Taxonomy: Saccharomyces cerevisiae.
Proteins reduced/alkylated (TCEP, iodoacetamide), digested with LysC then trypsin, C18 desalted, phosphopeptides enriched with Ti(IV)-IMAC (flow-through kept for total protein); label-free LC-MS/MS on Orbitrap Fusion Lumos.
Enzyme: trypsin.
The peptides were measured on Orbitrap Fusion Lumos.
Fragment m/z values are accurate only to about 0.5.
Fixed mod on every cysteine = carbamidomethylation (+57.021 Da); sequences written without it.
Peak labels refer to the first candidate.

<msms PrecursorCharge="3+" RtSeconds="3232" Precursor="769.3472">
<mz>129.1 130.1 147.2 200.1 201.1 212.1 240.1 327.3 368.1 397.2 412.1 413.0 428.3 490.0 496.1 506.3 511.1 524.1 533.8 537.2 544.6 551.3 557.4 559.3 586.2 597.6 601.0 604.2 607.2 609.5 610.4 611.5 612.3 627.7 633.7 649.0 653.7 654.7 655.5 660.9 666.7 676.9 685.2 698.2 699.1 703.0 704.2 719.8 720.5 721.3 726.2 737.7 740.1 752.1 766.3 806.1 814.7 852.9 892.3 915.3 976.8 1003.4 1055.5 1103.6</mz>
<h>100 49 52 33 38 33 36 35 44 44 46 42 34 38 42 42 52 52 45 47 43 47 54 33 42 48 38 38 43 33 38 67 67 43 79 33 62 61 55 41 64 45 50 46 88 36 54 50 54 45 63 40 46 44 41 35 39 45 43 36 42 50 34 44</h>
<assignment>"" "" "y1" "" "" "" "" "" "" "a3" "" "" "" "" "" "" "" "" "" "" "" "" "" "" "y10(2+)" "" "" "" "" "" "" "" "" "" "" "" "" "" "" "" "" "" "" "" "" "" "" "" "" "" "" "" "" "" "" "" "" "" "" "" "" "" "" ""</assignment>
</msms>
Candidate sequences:
#1 EQS(ph)NNLNKQDGENTLQHEK (0.80)
#2 EQSNNLNKQDGENT(ph)LQHEK (0.05)
Organism: Saccharomyces cerevisiae